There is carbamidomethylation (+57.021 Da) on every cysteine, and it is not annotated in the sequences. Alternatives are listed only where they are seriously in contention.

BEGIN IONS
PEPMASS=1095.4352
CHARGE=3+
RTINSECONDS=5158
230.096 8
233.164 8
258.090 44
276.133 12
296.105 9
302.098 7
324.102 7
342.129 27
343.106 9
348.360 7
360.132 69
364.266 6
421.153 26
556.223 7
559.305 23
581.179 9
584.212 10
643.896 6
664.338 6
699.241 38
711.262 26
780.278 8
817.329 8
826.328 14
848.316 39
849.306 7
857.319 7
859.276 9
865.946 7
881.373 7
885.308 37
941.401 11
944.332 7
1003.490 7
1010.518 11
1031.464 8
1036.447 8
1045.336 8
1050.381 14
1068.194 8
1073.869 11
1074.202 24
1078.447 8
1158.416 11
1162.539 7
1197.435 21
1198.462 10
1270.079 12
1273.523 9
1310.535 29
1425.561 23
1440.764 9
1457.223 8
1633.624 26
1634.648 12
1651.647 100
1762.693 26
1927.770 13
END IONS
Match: AQCPCYYDGEIFQPEDIFSDHHTMCY as its M+1 isotope
ID confidence: 0.85
Alternative assignments: none in contention
Monoisotopic mass: 3282.2827 Da; Share of listed intensity explained: 62%; Cleavages seen: 9 of 25
Annotated peaks: 230.096 (int(CP-CO)) | 258.090 (int(CP)) | 276.133 (int(FQ)) | 302.098 (int(DGE)) | 324.102 (y2-H2O) | 342.129 (b3-H2O) | 343.106 (b3-NH3) | 360.132 (b3) | 421.153 (int(PCY)) | 584.212 (int(PCYY)) | 699.241 (int(PCYYD)) | 711.262 (y5) | 780.278 (b6) | 817.329 (y13-H2O^2) | 826.328 (y13^2) | 848.316 (y6) | 1050.381 (y8) | 1197.435 (y9) | 1310.535 (y10) | 1425.561 (y11) | 1633.624 (y13-H2O) | 1651.647 (y13) | 1762.693 (y14-NH3)

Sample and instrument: The material is from Homo sapiens. Sample details: clinical group: rheumatoid arthritis; material: CD4+ T cells; method: LC-MS/MS Q Exactive. Fragmentation method: HCD.